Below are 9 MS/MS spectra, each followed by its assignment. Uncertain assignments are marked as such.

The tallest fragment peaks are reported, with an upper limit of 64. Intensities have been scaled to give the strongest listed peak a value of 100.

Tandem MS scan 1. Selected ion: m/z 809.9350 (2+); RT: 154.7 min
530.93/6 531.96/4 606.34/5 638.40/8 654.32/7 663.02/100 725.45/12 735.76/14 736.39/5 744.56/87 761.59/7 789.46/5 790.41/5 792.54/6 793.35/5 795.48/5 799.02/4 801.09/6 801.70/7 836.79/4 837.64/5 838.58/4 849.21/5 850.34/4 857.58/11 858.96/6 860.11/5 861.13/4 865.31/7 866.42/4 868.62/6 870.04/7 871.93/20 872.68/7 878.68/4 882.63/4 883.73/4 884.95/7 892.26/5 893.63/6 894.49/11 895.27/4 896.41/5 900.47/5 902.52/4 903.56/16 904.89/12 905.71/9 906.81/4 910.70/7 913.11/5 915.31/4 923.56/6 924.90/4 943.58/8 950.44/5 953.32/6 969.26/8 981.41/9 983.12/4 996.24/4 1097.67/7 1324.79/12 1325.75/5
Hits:
1) [TMTpro]-WFSPFGANLYL (75%)
2) something unlisted (25%)
Peak labels: 1324.79 [b9], 725.45 [b3], 894.49 [y8], 981.41 [y9], 638.40 [b2], 1097.67 [b7], 1325.75 [b9 M+1]

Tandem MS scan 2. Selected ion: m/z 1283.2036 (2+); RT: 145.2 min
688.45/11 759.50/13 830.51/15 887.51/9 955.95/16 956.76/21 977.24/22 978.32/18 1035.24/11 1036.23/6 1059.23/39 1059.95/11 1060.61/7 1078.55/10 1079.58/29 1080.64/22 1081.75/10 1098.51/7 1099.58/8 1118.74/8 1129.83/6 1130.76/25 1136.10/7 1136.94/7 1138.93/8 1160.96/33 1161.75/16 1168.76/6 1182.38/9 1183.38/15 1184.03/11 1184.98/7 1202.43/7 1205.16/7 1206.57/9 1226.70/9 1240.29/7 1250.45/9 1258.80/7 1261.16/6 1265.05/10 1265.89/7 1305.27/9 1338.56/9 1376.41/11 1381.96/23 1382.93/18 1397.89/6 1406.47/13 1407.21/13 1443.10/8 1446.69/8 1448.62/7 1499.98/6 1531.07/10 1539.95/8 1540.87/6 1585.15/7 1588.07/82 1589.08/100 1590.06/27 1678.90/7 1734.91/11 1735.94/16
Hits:
1) [TMTpro]-ALGAAAAGPELAELQEMWK[TMTpro] with an M+1 precursor (70%)
2) something unlisted (30%)
Peak labels: 830.51 [b7], 759.50 [b6], 688.45 [b5], 1734.91 [y12], 1226.70 [b11], 887.51 [b8], 1338.56 [y8], 1539.95 [b14], 1540.87 [b14 M+1]

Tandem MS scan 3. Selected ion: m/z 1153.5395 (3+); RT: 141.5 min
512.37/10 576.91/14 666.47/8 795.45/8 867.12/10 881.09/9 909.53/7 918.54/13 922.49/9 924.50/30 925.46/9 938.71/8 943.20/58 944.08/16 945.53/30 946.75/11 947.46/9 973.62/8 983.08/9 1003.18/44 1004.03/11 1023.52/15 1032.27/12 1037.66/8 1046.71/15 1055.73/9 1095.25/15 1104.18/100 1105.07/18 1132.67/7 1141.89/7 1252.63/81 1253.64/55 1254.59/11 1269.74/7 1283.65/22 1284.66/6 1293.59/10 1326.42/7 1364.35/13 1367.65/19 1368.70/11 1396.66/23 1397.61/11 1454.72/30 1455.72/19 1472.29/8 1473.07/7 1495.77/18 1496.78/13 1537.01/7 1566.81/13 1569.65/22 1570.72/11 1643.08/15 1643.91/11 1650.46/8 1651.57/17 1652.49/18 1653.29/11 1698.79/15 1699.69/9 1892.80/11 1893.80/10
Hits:
1) [TMTpro]-MTEEEVEMLVAGHEDSN[Deamidated]GC[Carbamidomethyl]INYEELVR (98%)
Peak labels: 1104.18 [b17^2], 1252.63 [y10], 1253.64 [y10 M+1], 1003.18 [b15^2], 924.50 [b5], 945.53 [b14^2], 1454.72 [y12], 1396.66 [b9], 1283.65 [b8], 1569.65 [y13], 1455.72 [y12 M+1], 1367.65 [y11], 1495.77 [b10], 1023.52 [b6], 1046.71 [b16^2], 1643.08 [b26^2], 1095.25 [b17-18^2], 1698.79 [y14], 576.91 [b7^2], 1566.81 [b11], 918.54 [y15^2], 1496.78 [b10 M+1], 1032.27 [y18^2], 1570.72 [y13 M+1], 1368.70 [y11 M+1], 1397.61 [b9 M+1], 1892.80 [y16], 512.37 [b6^2], 1893.80 [y16 M+1], 881.09 [b13^2], 922.49 [y7], 1699.69 [y14 M+1], 925.46 [b5 M+1], 795.45 [b4], 666.47 [b3], 1472.29 [b23^2], 1037.66 [b16-18^2], 973.62 [y17-18^2], 1537.01 [b24^2], 909.53 [y15-18^2], 1326.42 [b21^2], 1132.67 [b18^2], 1284.66 [b8 M+1]

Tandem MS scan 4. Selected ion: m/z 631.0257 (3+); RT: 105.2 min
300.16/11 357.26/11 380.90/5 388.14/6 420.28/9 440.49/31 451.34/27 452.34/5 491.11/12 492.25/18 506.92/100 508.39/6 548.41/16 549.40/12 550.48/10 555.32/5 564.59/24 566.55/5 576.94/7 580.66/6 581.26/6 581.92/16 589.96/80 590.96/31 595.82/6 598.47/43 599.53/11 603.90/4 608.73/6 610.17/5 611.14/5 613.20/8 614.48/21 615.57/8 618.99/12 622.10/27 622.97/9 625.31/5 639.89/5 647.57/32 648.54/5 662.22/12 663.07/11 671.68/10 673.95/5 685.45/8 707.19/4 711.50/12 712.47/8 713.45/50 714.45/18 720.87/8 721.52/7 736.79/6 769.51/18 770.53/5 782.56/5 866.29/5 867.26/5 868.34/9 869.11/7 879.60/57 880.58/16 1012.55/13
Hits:
1) [TMTpro]-N[Deamidated]GHVPSDPALFK[TMTpro] (95%)
Peak labels: 506.92 [b7^2], 589.96 [y8^2], 879.60 [y5], 713.45 [b4], 598.47 [y2], 647.57 [b10^2], 440.49 [y5^2 or b6-18^2], 451.34 [y1], 614.48 [b3], 714.45 [b4 M+1], 880.58 [y5 M+1], 1012.55 [b7], 711.50 [y3], 599.53 [y2 M+1], 357.26 [b4^2], 420.28 [b1], 615.57 [b3 M+1], 685.45 [a4], 720.87 [b11^2], 782.56 [y4], 555.32 [b8^2], 452.34 [y1 M+1]

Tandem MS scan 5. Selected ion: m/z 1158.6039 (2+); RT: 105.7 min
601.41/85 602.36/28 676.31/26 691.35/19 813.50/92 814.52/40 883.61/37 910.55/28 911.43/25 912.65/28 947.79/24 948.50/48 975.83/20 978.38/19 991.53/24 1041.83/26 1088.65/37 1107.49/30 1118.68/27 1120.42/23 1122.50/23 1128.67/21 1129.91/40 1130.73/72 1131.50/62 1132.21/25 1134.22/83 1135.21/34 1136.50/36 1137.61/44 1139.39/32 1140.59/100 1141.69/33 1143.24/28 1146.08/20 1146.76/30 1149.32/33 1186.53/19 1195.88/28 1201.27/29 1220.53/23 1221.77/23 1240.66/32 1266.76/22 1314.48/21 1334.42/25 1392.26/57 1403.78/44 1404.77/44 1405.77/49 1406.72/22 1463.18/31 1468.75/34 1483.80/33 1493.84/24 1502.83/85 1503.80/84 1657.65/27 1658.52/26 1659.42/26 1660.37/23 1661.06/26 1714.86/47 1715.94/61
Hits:
1) [TMTpro]-GSGGLFSPSTAHVPDGALGQR with an M+1 precursor (90%)
Peak labels: 813.50 [y8], 1502.83 [b13], 601.41 [y6], 1503.80 [b13 M+1], 1715.94 [b15 M+1], 1405.77 [y14], 1714.86 [b15], 1403.78 [b12], 1404.77 [b12 M+1], 814.52 [y8 M+1], 1149.32 [prec-18^2], 910.55 [b7], 602.36 [y6 M+1], 912.65 [y9], 676.31 [b5], 1266.76 [b11], 1406.72 [y14 M+1]

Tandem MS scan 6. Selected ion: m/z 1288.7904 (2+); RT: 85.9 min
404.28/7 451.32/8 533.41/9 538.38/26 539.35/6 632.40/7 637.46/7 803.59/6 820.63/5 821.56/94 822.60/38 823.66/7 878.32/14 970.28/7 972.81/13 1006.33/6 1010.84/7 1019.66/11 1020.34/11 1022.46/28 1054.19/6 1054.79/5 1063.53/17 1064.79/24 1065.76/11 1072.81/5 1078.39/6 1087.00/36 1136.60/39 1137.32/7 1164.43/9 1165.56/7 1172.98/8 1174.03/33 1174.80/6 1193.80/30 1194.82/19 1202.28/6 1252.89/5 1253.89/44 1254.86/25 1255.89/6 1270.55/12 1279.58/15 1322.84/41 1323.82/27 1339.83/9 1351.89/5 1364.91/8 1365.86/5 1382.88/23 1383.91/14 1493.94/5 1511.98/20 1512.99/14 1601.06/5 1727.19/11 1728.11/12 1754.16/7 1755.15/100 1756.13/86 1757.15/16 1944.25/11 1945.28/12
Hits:
1) [TMTpro]-VEVK[TMTpro]EEK[TMTpro]PSVSK[TMTpro] with an M+1 precursor (99%)
Peak labels: 1755.15 [b7], 821.56 [y5], 1756.13 [b7 M+1], 1253.89 [y6], 1322.84 [b6], 822.60 [y5 M+1], 1087.00 [y11^2], 1193.80 [b5], 1022.46 [y10^2], 1323.82 [b6 M+1], 538.38 [y2], 1254.86 [y6 M+1], 1064.79 [b4], 1382.88 [y7], 1511.98 [y8], 1194.82 [b5 M+1], 1279.58 [prec-18^2], 1383.91 [y7 M+1], 1512.99 [y8 M+1], 878.32 [b7^2], 972.81 [y9^2], 1945.28 [y9 M+1], 1065.76 [b4 M+1], 1727.19 [a7], 1019.66 [b10^2], 1944.25 [y9], 533.41 [b2], 451.32 [y1], 1364.91 [y7-18], 637.46 [y3], 632.40 [b3], 404.28 [b1], 970.28 [b9^2], 803.59 [y5-18], 539.35 [y2 M+1], 1493.94 [y8-18]

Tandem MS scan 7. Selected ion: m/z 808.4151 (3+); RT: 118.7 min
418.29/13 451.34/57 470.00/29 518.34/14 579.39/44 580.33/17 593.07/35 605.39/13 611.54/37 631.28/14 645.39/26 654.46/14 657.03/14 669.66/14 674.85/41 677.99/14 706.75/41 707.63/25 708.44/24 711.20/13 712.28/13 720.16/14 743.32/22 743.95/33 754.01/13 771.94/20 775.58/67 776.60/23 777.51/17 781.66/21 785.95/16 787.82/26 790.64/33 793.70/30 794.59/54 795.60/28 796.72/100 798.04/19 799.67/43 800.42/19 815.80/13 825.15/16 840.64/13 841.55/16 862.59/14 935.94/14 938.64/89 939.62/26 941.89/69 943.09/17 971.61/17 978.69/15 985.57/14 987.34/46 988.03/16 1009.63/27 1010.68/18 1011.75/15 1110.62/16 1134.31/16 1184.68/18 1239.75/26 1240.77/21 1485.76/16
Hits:
1) [TMTpro]-NVSGISFTEN[Deamidated]MGSSQQK[TMTpro] (98%)
Peak labels: 938.64 [y6], 775.58 [b5], 451.34 [y1], 794.59 [y4], 987.34 [b16^2], 579.39 [y2], 611.54 [b9-18^2], 593.07 [y8^2], 470.00 [y6^2], 795.60 [y4 M+1], 1009.63 [b7], 1239.75 [b9], 939.62 [y6 M+1], 743.32 [b11^2], 1240.77 [b9 M+1], 781.66 [y11^2], 771.94 [b12^2], 1010.68 [b7 M+1], 1184.68 [y8], 580.33 [y2 M+1], 1110.62 [b8], 825.15 [y12^2], 1485.76 [b11], 518.34 [b2], 862.59 [b6], 677.99 [b10^2], 605.39 [b3]

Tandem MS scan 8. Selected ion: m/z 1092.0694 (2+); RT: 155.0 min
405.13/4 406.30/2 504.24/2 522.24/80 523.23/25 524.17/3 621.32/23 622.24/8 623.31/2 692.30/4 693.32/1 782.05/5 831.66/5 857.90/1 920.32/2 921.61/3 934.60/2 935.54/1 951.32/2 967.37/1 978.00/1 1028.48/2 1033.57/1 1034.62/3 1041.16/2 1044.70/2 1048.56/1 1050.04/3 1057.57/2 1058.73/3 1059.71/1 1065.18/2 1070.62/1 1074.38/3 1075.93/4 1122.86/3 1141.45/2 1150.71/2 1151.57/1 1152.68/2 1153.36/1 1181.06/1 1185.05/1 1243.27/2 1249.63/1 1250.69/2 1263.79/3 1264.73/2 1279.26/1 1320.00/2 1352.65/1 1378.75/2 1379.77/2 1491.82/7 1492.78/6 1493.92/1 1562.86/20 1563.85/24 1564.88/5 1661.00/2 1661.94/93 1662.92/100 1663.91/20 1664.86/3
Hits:
1) [TMTpro]-WTQTLSELDLAVPFC[Carbamidomethyl]V (90%)
Peak labels: 1662.92 [b12 M+1], 1661.94 [b12], 522.24 [y4], 523.23 [y4 M+1], 1563.85 [b11 M+1], 621.32 [y5], 1562.86 [b11], 622.24 [y5 M+1], 1491.82 [b10], 1492.78 [b10 M+1], 692.30 [y6], 1263.79 [b8], 1378.75 [b9], 1150.71 [b7], 1264.73 [b8 M+1], 1379.77 [b9 M+1], 1151.57 [b7 M+1], 693.32 [y6 M+1]

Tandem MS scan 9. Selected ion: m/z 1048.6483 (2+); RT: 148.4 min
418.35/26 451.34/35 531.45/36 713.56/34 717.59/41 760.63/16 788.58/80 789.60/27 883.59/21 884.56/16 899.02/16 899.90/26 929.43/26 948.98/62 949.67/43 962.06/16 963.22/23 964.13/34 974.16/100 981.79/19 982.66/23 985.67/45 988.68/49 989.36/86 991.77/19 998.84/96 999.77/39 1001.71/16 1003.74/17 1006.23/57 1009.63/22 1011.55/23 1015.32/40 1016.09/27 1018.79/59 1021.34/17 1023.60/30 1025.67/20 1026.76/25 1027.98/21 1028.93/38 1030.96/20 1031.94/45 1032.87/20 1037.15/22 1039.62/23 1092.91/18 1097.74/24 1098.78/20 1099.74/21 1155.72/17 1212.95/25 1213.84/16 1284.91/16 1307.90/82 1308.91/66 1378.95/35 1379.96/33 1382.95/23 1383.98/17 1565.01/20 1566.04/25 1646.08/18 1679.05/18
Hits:
1) [TMTpro]-LLWAPLVDAVYVK[TMTpro] with an M+1 precursor (99%)
Peak labels: 998.84 [y6 or b6], 1307.90 [y9], 788.58 [b4], 1308.91 [y9 M+1], 717.59 [b3], 531.45 [b2], 1378.95 [y10], 451.34 [y1], 713.56 [y3], 1379.96 [y10 M+1], 789.60 [b4 M+1], 418.35 [b1], 1212.95 [b8], 1097.74 [y7], 1382.95 [b10], 883.59 [y5], 1098.78 [y7 M+1], 1565.01 [y11], 1383.98 [b10 M+1], 760.63 [a4], 1213.84 [b8 M+1]

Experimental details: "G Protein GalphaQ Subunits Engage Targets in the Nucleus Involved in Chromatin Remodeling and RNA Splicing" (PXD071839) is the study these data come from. The sample material stems from Homo sapiens. Experimental condition: strain: HEK293A; material: cells; extract: streptavidin pulldown of biotinylated proteins; multiplexed conditions: Galphaq(Q209L)-TurboID, Galphaq(wild type)-TurboID, TurboID-CaaX control. The digesting enzyme was trypsin. Fragmentation was carried out by CID, with Orbitrap Fusion as the instrument. Fragments were measured at unit resolution, so match them within 0.5 m/z.